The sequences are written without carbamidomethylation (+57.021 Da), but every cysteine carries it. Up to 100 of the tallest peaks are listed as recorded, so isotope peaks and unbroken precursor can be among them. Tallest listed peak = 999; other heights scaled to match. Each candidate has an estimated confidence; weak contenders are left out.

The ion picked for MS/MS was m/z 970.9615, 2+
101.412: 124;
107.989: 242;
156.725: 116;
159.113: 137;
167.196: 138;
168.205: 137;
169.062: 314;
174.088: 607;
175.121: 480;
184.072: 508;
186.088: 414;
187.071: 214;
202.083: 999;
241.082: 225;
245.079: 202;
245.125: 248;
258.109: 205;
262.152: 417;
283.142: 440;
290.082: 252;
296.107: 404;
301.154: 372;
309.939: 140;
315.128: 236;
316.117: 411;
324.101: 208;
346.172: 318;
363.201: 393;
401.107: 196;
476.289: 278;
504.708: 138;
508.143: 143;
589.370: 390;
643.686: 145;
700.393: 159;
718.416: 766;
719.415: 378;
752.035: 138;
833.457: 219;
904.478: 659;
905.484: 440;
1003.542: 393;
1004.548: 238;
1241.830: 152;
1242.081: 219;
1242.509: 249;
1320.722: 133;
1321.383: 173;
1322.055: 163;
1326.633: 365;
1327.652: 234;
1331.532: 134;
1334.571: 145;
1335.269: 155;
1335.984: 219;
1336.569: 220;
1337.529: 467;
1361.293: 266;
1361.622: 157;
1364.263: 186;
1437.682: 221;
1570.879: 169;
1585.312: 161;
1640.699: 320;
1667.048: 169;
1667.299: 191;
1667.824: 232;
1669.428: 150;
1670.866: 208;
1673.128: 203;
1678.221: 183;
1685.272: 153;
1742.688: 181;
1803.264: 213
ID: NSVGQECYVADEIITSR (99%)
Formula: C80H129N23O31S
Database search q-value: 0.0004
Source protein: Leucyl aminopeptidase (MGAL_10B063438, A0A8B6EFR5)
Organism: Mytilus galloprovincialis
Measured neutral mass: 1939.908 Da
Stretches of unproven order: N1-S2, G4-E6, C7-Y8
Annotation:
mz,ion
202.083,b2
718.416,y6
904.478,y8
174.088,a2
184.072,b2-H2O
175.121,y1
905.484,y8 isotope
283.142,b3-H2O
262.152,y2
186.088,int GQ
316.117,int ADE
296.107,int CY-CO
363.201,y3
1003.542,y9
589.370,y5
719.415,y6 isotope
301.154,b3
1326.633,y11
346.172,y3-NH3
476.289,y4
290.082,int EC
245.125,y2-NH3
1004.548,y9 isotope
1437.682,y12-H2O
833.457,y7
187.071,int AD
324.101,int CY
258.109,int QE
245.079,int DE
700.393,y6-H2O

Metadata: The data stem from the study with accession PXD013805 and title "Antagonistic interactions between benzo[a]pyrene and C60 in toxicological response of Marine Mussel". The analysed material came from Mytilus galloprovincialis. The sample: material: digestive gland. The enzyme used for digestion was trypsin. Acquisition was done on LTQ Orbitrap Velos.